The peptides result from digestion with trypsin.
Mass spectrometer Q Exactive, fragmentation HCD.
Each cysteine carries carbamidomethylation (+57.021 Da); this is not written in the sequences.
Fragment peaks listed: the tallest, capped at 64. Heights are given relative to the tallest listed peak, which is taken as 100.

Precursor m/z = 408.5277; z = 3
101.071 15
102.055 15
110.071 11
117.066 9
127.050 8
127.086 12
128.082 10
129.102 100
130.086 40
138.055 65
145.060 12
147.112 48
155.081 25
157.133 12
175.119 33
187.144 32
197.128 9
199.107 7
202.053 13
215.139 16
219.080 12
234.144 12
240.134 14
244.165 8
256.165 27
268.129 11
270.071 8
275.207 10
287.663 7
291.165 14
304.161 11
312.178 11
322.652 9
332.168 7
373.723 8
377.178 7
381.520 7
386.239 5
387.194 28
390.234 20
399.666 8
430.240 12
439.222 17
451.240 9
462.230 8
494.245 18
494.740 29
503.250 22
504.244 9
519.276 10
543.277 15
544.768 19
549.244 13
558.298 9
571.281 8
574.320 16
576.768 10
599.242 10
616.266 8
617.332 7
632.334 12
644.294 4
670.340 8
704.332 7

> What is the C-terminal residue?
Lysine, K.

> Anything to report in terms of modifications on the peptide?
Yes - oxidation on M2.

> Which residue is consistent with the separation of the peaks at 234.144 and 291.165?
The gap comes to 57.021. The residue that fits is glycine (G), residue mass 57.021.

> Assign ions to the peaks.
147.112 -> y1, 234.144 -> y2, 291.165 -> y3, 390.234 -> y4, 439.222 -> y8 2+, 503.250 -> y9 2+, 576.768 -> y10 2+, 219.080 -> b2, 129.102 -> y1-H2O, 130.086 -> y1-NH3, 387.194 -> y7-NH3 2+, 494.245 -> y9-H2O 2+, 494.740 -> y9-NH3 2+, 544.768 -> y10-CH4SO 2+, 155.081 -> b2-CH4SO, 101.071 -> imm. Q, 102.055 -> imm. E

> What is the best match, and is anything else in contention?
1. AM(ox)QSERDVGSK (0.99)